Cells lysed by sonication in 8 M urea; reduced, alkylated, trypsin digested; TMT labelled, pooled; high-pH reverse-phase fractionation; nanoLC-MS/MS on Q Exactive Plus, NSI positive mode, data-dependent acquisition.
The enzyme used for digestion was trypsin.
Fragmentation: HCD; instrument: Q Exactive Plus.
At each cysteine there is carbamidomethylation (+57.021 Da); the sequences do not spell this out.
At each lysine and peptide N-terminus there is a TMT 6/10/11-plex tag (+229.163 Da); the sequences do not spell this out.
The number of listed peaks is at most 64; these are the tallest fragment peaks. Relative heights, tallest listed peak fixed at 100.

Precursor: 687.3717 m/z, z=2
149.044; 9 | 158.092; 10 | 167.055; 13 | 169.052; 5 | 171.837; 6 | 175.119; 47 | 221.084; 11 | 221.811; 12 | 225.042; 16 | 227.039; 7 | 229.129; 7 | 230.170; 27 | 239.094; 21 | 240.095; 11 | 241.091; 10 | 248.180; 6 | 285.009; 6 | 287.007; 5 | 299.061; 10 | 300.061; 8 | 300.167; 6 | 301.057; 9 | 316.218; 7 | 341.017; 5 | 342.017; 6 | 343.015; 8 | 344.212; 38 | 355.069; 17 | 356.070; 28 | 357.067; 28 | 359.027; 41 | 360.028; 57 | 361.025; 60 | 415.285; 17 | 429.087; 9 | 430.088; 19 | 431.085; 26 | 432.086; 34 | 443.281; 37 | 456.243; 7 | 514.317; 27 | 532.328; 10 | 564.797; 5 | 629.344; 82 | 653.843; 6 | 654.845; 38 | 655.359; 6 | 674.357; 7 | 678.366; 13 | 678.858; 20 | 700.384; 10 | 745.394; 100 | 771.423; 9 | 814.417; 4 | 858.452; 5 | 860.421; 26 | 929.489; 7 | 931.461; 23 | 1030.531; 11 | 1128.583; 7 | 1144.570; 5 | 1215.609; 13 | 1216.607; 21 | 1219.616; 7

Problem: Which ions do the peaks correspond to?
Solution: 175.119 [y1], 674.357 [y7], 745.394 [y8], 860.421 [y9], 931.461 [y10], 1030.531 [y11], 344.212 [b1], 443.281 [b2], 514.317 [b3], 629.344 [b4], 700.384 [b5], 771.423 [b6], 858.452 [b7], 929.489 [b8], 1128.583 [b10], 158.092 [y1-NH3], 229.129 [y2-NH3], 300.167 [y3-NH3], 316.218 [a1], 415.285 [a2], 678.366 [prec-H2O++], 678.858 [prec-NH3++], 230.170 [intact tag]

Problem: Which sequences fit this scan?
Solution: NVAN(+0.98)AASAQAAR
Certainty: 99%
Alternative assignments: none

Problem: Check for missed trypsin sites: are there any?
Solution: None.

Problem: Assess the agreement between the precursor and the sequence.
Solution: The calculated m/z comes out at 687.3704, for an error of +1.9 ppm.

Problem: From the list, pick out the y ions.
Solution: y1, y7, y8, y9, y10 and y11.